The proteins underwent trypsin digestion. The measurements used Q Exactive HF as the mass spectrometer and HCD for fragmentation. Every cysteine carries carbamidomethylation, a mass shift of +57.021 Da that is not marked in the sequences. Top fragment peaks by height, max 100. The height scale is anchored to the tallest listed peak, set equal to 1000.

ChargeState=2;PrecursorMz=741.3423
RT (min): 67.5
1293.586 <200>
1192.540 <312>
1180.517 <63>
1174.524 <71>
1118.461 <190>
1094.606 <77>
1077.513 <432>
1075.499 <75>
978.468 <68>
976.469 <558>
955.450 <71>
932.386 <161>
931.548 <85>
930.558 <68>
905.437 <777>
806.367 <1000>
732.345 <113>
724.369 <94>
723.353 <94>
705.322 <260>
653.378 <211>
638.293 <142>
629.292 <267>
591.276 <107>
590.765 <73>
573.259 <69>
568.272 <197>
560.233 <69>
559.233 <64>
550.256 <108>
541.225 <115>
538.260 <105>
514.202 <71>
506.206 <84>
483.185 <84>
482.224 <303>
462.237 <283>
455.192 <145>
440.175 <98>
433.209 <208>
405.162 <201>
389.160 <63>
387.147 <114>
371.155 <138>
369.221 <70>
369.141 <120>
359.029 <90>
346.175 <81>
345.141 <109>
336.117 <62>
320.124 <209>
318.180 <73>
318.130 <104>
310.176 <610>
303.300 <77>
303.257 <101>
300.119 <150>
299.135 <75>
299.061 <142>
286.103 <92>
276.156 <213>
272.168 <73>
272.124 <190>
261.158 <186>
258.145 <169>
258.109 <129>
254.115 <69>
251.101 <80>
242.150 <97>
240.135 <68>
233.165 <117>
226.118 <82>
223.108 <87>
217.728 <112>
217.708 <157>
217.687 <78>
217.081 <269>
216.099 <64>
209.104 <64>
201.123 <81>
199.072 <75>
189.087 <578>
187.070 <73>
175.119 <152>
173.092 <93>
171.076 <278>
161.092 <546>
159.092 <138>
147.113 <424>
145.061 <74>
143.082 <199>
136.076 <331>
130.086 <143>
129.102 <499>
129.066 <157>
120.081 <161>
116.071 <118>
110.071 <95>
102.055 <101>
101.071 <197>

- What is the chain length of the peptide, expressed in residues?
  13 amino acid residues.

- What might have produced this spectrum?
  TSTDTAVTNEWEK
Certainty: 99%

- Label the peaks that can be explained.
  102.06 = immonium E, 129.10 = y1-H2O, 130.09 = y1-NH3, 147.11 = y1, 159.09 = immonium W, 161.09 = a2, 171.08 = b2-H2O, 173.09 = internal-TA, 189.09 = b2, 199.07 = internal-TD-H2O, 201.12 = internal-VT, 216.10 = internal-TN, 217.08 = internal-TD, 258.15 = y2-H2O, 272.12 = b3-H2O, 276.16 = y2, 300.12 = internal-TDT-H2O, 318.13 = internal-TDT, 345.14 = internal-TNE, 387.15 = b4-H2O, 405.16 = b4, 462.24 = y3, 506.21 = b5, 559.23 = b6-H2O, 573.26 = y4-H2O, 591.28 = y4, 638.29 = y11-H2O 2+, 705.32 = y5, 732.35 = precursor-H2O 2+, 806.37 = y6, 905.44 = y7, 976.47 = y8, 1077.51 = y9, 1174.52 = y10-H2O, 1192.54 = y10, 1293.59 = y11

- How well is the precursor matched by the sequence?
  Against the calculated m/z of 741.3414, the error is +1.3 ppm.

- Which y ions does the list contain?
  y1, y2, y3, y4, y5, y6, y7, y8, y9, y10 and y11.

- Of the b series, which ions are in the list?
  b2, b4 and b5.

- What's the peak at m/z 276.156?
  m/z 276.156 = y2; the last 2 residues (EK), charge 1+.